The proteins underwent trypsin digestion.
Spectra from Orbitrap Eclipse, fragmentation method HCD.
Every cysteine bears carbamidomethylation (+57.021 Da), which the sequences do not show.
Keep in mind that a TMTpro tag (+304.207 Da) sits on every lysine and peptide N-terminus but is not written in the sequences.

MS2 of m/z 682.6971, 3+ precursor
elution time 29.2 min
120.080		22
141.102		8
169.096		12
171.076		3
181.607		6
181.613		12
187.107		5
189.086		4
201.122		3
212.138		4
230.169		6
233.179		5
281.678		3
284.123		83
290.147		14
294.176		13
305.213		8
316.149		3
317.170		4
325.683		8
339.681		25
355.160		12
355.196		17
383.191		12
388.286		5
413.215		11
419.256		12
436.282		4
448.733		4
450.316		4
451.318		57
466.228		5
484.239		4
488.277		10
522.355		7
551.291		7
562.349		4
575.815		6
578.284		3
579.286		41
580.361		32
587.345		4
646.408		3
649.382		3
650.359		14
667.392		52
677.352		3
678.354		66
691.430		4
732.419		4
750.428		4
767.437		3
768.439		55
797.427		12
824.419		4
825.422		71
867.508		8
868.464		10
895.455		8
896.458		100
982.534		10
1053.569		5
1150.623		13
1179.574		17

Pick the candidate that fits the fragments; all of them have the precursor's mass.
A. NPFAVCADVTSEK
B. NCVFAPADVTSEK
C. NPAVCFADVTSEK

Answer B: NCVFAPADVTSEK.

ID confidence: 99%
Explained peaks: immonium F (120.080); int(AP-CO) (141.102); int(AP) (169.096); int(TS-H2O) (171.076); int(TS) (189.086); int(VT) (201.122); y2-H2O^2 (281.678); int(PAD) (284.123); cleaved tag (305.213); int(DVT) (316.149); y3-NH3^2 (325.683); int(APAD) (355.160); int(PADV) (383.191); b1 (419.256); y1 (451.318); int(PADVT) (484.239); a2 (551.291); y2-H2O (562.349); y8^2 (575.815); b2 (579.286); y2 (580.361); y3-H2O (649.382); a3 (650.359); y3 (667.392); b3 (678.354); y4-H2O (750.428); y4 (768.439); a4 (797.427); b4 (825.422); y5 (867.508); a5 (868.464); b5 (896.458); y6 (982.534); y7 (1053.569); y8 (1150.623); b8 (1179.574)